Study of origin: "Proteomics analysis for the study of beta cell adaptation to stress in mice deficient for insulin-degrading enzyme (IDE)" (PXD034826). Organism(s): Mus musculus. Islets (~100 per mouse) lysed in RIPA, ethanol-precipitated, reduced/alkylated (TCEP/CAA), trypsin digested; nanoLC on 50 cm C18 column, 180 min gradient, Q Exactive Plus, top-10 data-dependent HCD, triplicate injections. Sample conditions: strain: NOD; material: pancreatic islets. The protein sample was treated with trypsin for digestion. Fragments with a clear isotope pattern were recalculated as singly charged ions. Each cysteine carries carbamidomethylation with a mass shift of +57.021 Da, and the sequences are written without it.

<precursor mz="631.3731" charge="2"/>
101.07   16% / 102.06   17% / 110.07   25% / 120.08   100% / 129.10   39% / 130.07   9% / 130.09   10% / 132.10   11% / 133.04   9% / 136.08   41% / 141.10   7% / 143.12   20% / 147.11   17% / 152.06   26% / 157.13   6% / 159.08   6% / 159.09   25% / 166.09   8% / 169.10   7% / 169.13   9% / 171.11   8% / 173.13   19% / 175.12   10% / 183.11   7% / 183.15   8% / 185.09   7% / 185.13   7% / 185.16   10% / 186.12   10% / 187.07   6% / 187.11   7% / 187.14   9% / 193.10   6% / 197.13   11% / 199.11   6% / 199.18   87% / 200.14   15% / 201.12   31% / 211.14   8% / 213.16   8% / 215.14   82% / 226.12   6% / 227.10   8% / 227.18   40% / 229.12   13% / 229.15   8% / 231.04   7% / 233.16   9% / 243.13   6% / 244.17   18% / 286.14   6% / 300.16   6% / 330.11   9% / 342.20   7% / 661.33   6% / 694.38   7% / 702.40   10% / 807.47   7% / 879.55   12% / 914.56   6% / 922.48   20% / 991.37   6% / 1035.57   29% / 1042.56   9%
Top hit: LIIDITTTFPK
Probability correct: 0.99
Could also be: n/a
PTMs: none
Theoretical neutral mass: 1260.7329 Da
Mass error: -1.0 ppm
Share of listed intensity explained: 37%
Backbone bonds with an ion: 5 of 10
Species: Mus musculus
Peptide ends: one end was not made by the enzyme
Order taken from the database: D4-I5, T6-F9
Interpreted peaks:
ion	m/z
imm. F	120.08
y1-H2O	129.10
y1-NH3	130.09
y1	147.11
a2	199.18
b2	227.18
y2	244.17
internal IID	342.20
y6	694.38
y8	922.48
y9	1035.57